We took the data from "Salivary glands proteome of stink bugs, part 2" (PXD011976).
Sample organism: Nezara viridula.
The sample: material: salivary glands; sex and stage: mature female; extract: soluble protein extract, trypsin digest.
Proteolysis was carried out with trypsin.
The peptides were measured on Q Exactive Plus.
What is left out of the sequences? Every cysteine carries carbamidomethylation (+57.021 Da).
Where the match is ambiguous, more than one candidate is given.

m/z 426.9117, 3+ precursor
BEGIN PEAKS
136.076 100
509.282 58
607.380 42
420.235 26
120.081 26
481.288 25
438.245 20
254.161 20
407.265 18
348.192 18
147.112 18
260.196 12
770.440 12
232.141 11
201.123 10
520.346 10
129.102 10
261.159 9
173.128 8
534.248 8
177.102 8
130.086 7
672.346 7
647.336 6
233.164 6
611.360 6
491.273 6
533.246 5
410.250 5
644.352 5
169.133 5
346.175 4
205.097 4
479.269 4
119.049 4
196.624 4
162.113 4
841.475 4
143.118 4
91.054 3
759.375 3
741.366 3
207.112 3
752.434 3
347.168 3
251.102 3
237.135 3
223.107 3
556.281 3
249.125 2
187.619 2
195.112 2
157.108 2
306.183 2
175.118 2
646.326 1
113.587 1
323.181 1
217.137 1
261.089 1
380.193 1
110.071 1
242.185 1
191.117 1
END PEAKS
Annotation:
147.112 y1 +K
260.196 y2 +I
407.265 y3 +F
520.346 y4 +L
607.380 y5 +S
770.440 y6 +Y
841.475 y7 +A
254.161 b2 +RP
438.245 b4 +PS
509.282 b5 +A
672.346 b6 +Y
759.375 b7 +S
380.193 b7^2
129.102 y1-H2O
130.086 y1-NH3
242.185 y2-H2O
752.434 y6-H2O
237.135 b2-NH3
420.235 b4-H2O
491.273 b5-H2O
741.366 b7-H2O
410.250 a4
481.288 a5
644.352 a6
173.128 int SL-CO
195.112 int PP
201.123 int SL
223.107 int YS-CO
233.164 int LF-CO
251.102 int YS
261.159 int LF
348.192 int SLF
120.081 imm F
136.076 imm Y
Assignment: RPPSAYSLFIK
Confidence: confident
Competing matches: none
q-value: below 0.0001; Observed mass: 1277.713 Da